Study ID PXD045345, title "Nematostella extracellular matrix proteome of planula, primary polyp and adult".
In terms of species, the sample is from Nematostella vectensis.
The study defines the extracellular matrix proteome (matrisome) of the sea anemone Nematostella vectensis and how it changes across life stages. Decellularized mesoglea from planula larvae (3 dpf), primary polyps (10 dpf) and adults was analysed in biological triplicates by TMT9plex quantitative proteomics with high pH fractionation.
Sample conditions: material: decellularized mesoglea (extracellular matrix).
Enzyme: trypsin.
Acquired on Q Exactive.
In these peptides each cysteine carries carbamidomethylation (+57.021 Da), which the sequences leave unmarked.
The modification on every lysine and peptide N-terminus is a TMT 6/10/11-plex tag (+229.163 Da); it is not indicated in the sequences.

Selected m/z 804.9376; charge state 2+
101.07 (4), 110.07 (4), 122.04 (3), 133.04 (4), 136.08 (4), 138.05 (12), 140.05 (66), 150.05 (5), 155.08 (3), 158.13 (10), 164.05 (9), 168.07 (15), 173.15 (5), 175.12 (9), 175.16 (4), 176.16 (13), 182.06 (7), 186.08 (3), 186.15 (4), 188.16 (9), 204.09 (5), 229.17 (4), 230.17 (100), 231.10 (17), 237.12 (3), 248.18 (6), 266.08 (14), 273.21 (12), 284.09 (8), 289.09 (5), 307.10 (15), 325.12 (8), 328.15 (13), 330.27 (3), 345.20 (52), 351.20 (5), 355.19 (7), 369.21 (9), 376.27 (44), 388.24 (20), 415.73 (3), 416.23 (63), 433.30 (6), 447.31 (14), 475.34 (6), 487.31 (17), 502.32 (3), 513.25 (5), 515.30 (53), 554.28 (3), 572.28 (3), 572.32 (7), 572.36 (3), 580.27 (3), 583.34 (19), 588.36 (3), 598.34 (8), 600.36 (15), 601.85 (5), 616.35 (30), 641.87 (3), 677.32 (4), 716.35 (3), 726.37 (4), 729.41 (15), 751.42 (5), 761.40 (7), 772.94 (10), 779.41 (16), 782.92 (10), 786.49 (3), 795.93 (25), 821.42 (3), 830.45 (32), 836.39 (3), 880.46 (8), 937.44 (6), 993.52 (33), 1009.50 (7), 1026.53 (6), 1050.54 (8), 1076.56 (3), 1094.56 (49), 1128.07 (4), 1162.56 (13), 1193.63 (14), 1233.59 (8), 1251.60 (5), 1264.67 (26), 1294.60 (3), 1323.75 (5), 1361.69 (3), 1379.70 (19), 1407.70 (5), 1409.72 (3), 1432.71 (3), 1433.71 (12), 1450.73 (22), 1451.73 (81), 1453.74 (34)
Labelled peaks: 376.27 is y(1) +K, 447.31 is y(2) +A, 600.36 is y(3) +H(+15.99), 729.41 is y(4) +E, 830.45 is y(5) +T, 415.73 is y(5)^2, 993.52 is y(6) +Y, 1094.56 is y(7) +T, 1193.63 is y(8) +V, 1264.67 is y(9) +A, 345.20 is b(1) +D, 416.23 is b(2) +A, 515.30 is b(3) +V, 616.35 is b(4) +T, 779.41 is b(5) +Y, 880.46 is b(6) +T, 1009.50 is b(7) +E, 1162.56 is b(8) +H(+15.99), 1233.59 is b(9) +A, 583.34 is y(3)-NH3, 1076.56 is y(7)-H2O, 598.34 is b(4)-H2O, 761.40 is b(5)-H2O, 388.24 is a(2), 487.31 is a(3), 588.36 is a(4), 751.42 is a(5), 795.93 is parent-H2O^2, 231.10 is int. TE, 110.07 is imm H, 136.08 is imm Y, 230.17 is tag ion
First choice: DAVTYTEH(+15.99)AK (0.90)
Formula: C65[13C]8H115N15[15N]2O23; Calculated monoisotopic mass: 1607.8561 Da; Matched intensity: 54%; Bond coverage: 9 of 9; Neutral mass: 1607.861 Da